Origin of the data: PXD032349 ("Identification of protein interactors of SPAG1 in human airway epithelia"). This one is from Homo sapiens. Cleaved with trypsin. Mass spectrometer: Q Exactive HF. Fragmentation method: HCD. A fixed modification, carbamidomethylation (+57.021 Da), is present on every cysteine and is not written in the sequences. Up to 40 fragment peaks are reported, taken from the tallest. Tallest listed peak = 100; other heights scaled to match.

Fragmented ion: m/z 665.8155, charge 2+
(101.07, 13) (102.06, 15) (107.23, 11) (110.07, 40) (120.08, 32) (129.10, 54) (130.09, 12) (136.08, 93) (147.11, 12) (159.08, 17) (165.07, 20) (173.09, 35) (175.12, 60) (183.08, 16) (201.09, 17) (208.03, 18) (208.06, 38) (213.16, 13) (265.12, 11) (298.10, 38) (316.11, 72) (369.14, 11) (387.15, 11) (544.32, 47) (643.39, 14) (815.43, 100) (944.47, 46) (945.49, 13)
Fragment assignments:
175.12	y1 +R
544.32	y5
643.39	y6 +V
815.43	y8 +GD
944.47	y9 +E
201.09	b2 +[Acetyl]-AS
316.11	b3 +D
387.15	b4 +A
183.08	b2-H2O
298.10	b3-H2O
369.14	b4-H2O
173.09	a2
102.06	E immonium
Putative peptide: [Acetyl]-ASDAEGDVAALNR (confidence 85%); else other (confidence 15%)
Modified residues: acetylation on the N-terminus
Chemical formula: C53H87N17O23
Theoretical neutral mass: 1329.6161 Da
Error: +0.3 ppm
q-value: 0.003
Protein's organism: Homo sapiens